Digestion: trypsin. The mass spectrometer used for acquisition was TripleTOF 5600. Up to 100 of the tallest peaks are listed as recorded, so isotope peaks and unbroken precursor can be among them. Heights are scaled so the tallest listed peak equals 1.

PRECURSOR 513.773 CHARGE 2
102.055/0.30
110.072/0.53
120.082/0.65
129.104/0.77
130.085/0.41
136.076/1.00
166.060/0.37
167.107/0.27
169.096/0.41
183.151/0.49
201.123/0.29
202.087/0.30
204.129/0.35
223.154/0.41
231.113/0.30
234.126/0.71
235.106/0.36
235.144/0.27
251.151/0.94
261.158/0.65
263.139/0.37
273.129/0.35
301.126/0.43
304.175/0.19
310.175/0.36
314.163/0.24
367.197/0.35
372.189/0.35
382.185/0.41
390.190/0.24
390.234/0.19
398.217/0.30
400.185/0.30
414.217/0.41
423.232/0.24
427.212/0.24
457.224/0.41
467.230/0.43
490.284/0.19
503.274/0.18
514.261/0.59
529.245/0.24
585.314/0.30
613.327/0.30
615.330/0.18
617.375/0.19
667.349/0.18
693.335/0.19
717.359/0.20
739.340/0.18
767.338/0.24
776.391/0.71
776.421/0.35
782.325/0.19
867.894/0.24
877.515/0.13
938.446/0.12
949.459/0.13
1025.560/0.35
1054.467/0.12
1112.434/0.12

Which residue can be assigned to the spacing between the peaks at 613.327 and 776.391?
The difference is 163.064, which corresponds to tyrosine (Y), residue mass 163.063.

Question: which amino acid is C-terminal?
That is lysine (K).

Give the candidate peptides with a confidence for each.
{"LHYVFGYK": "confident, 98%"}

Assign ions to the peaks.
136.076 = imm(Y) | 251.151 = b2 | 776.391 = y6 | 120.082 = imm(F) | 110.072 = imm(H) | 130.085 = y1-NH3 | 223.154 = a2 | 414.217 = b3 | 457.224 = y7^2 | 310.175 = y2 | 367.197 = y3 | 613.327 = y5 | 717.359 = b6

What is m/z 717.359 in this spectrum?
m/z 717.359 is identified as b6, representing the first 6 residues (LHYVFG), charge 1+.

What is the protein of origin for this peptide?
Mage-g2 (Nscme3l, Q99PB1), residues 124 to 131.

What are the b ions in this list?
b2, b3 and b6.